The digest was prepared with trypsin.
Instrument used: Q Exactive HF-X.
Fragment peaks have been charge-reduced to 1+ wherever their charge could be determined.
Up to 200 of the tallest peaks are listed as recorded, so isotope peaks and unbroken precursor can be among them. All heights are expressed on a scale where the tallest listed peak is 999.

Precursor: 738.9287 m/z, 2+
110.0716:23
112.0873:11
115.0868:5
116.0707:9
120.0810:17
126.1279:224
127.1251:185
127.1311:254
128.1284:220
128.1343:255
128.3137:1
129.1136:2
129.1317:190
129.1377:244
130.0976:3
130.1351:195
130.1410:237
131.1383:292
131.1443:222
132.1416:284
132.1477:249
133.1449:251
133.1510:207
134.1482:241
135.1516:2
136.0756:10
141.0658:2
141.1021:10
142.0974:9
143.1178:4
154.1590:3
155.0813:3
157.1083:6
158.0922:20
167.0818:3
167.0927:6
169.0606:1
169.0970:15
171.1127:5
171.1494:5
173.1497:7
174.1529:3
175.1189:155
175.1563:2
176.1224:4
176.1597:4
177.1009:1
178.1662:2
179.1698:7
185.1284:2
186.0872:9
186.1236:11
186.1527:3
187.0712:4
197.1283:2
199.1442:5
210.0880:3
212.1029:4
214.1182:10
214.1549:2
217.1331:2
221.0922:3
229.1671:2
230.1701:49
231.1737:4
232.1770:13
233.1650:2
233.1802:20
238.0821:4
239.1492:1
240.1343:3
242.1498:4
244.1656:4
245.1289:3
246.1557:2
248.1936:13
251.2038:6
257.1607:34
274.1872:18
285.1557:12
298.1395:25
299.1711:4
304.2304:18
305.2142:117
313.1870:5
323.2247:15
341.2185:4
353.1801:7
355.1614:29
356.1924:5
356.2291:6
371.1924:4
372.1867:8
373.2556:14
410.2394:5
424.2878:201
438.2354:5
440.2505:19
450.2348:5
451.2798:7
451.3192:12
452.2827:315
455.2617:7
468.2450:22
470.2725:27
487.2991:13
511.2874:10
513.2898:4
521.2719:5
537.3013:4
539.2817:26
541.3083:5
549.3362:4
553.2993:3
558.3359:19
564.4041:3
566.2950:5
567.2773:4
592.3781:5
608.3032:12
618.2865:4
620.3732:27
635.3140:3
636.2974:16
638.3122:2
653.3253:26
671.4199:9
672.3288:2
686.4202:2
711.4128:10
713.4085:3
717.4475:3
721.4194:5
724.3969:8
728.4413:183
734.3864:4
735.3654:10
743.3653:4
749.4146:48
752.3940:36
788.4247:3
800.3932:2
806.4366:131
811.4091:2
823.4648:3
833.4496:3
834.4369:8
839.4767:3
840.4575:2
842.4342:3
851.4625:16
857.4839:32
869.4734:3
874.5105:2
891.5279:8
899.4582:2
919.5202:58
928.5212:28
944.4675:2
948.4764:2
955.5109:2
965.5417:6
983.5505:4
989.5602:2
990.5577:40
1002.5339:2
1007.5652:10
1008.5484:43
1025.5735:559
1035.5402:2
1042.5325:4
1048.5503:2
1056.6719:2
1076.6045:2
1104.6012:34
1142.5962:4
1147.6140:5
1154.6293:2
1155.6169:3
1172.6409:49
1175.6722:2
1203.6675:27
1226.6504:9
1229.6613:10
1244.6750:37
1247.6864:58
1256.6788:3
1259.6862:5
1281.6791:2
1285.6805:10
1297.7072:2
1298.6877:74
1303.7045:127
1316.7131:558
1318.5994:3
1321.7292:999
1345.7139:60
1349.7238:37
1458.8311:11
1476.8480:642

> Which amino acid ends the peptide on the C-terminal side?
Arginine, R.

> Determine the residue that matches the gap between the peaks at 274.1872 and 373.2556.
Observed 99.0684, residue mass 99.0684, matched to valine (V).

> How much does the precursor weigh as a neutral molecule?
It comes to 1475.843 Da, via (m/z − 1.00728) × 2.

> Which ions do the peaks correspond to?
Imm-R-NH3 at 112.0873; Imm-F at 120.0810; reporter ion at 126.1279; reporter ion at 127.1251; reporter ion at 127.1311; reporter ion at 128.1284; reporter ion at 128.1343; Imm-R at 129.1136; reporter ion at 129.1317; reporter ion at 129.1377; reporter ion at 130.1351; reporter ion at 130.1410; reporter ion at 131.1383; reporter ion at 131.1443; reporter ion at 132.1416; reporter ion at 132.1477; reporter ion at 133.1449; reporter ion at 133.1510; reporter ion at 134.1482; reporter ion at 135.1516; y1-H2O at 157.1083; y1-NH3 at 158.0922; y1 at 175.1189; y1 M+1 at 176.1224; internal GLA at 242.1498; y2-NH3 at 257.1607; y2 at 274.1872; internal ANV at 285.1557; internal PAE at 298.1395; internal LAN at 299.1711; intact tag at 305.2142; internal NVV at 313.1870; internal PAEG at 355.1614; internal GLAN at 356.1924; y3-NH3 at 356.2291; internal AEGL at 371.1924; y3 at 373.2556; a1 at 424.2878; b1 at 452.2827; internal PAEGL at 468.2450; y4-NH3 at 470.2725; y4 at 487.2991; y10 2+ at 513.2898; internal PAEGLA at 539.2817; y5-NH3 at 541.3083; b2 at 549.3362; y5 at 558.3359; a3 at 592.3781; b3 at 620.3732; y6 at 671.4199; y7-NH3 at 711.4128; a4 at 721.4194; y7 at 728.4413; b4 at 749.4146; b5-H2O at 788.4247; b5 at 806.4366; y8-H2O at 839.4767; y8-NH3 at 840.4575; y8 at 857.4839; a6 at 891.5279; b6 at 919.5202; y9 at 928.5212; b7 at 990.5577; y10-H2O at 1007.5652; y10-NH3 at 1008.5484; y10 at 1025.5735; a8 at 1076.6045; b8 at 1104.6012; a9 at 1175.6722; b9 at 1203.6675; p at 1476.8480

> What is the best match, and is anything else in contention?
(tmtpro)-FPAEGLANVVR (almost certain)

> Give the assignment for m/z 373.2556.
The ion at m/z 373.2556 is y3, corresponding to the last 3 residues (VVR), charge 1+.

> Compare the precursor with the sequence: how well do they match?
Referenced to the computed m/z of 738.9283, the error is +0.5 ppm.